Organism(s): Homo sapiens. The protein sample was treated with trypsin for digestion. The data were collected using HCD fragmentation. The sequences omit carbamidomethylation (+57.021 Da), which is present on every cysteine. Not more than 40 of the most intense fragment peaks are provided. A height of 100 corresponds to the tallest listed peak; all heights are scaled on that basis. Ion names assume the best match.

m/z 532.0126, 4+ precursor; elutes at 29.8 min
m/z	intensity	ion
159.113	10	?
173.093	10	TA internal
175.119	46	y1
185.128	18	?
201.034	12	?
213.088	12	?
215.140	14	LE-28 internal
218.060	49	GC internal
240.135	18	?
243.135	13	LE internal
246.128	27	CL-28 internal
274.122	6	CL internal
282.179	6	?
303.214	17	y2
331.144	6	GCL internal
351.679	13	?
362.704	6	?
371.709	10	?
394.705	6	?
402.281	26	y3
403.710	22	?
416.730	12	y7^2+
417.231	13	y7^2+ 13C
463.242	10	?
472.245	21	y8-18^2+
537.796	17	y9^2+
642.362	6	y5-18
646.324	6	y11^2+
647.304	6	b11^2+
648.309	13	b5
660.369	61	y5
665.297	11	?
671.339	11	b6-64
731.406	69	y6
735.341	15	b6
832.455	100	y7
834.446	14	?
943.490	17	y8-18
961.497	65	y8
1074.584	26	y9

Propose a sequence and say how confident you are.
{"KKM(+15.99)EDSVGCLETAEEVKR": "high"}